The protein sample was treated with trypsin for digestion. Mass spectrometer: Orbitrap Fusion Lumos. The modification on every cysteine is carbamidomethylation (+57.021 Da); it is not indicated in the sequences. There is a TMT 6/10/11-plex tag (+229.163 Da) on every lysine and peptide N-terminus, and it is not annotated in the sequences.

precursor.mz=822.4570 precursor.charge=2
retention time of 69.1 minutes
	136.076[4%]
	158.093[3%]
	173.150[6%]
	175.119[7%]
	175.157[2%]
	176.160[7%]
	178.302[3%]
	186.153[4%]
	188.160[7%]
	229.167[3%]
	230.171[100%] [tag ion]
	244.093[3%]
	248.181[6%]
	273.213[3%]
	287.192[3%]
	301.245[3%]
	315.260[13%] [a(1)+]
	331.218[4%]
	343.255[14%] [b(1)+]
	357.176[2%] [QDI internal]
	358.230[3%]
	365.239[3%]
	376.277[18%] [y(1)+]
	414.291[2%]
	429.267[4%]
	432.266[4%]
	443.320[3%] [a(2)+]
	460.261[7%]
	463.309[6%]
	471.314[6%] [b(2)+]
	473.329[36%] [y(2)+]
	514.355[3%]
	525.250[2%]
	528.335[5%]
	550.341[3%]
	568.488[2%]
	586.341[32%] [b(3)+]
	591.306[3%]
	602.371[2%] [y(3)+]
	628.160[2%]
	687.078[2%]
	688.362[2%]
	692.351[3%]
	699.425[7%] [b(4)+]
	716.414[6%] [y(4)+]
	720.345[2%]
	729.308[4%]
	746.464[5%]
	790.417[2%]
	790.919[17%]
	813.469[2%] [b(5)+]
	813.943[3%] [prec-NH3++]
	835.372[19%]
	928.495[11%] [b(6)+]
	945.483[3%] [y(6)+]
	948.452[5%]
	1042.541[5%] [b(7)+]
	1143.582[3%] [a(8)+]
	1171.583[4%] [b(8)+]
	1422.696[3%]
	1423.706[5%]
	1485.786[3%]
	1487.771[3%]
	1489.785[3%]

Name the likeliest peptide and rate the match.
IQDINDNEPK
Estimated confidence: 0.99
Probably co-isolated: TEMEDLM(+15.99)SSK (2+, m/z 822.92): b(2)+ 460.261, y(2)+ 463.309, y(3)+ 550.341, b(3)+ 591.306, b(4)+ 720.345, b(5)+ 835.372, b(6)+ 948.452